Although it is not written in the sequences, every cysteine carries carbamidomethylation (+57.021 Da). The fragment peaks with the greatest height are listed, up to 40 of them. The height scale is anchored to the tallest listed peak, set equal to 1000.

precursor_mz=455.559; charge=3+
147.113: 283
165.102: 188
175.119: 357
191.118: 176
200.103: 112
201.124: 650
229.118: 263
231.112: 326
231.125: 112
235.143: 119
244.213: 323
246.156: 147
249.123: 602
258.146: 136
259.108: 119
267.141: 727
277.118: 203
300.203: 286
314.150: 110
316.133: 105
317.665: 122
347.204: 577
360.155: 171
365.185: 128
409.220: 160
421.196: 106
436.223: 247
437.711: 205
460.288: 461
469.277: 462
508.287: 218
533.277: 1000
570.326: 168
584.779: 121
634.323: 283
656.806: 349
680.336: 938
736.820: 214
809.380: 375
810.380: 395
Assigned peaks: y1 (175.119), y2 (246.156), y3 (347.204), y4 (460.288), y3-18^2 (165.102)
Best match: KHFEESM[Oxidation]ITAR - high, 90%
Formula: C58H93N17O19S; Monoisotopic mass: 1363.6554 Da; Explained intensity: 14%; Source protein: Cell division cycle protein 48, putative (EHI_045120, C4LTC5); Measured neutral mass: 1363.655 Da; Residues whose order the peaks leave open: K1-M7
Probably mixed in: EFTPAM[Oxidation]AK (2+), giving y1 (147.113), b2 (277.118), y3 (365.185), y4 (436.223), y5 (533.277), y6 (634.323)

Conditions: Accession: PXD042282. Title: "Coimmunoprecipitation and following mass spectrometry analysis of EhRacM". Sample from Entamoeba histolytica HM-1:IMSS. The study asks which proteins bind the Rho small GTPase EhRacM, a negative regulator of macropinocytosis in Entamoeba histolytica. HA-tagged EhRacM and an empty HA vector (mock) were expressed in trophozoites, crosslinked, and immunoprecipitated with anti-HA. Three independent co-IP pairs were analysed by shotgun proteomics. The sample: strain: HM-1:IMSS; material: trophozoites; genotype: HA-EhRacM overexpression; treatment: DSP crosslinking; medium: BIS medium; extract: anti-HA co-immunoprecipitation eluate. Proteolytic enzyme: trypsin. The experiment used Orbitrap Fusion Lumos as its mass spectrometer.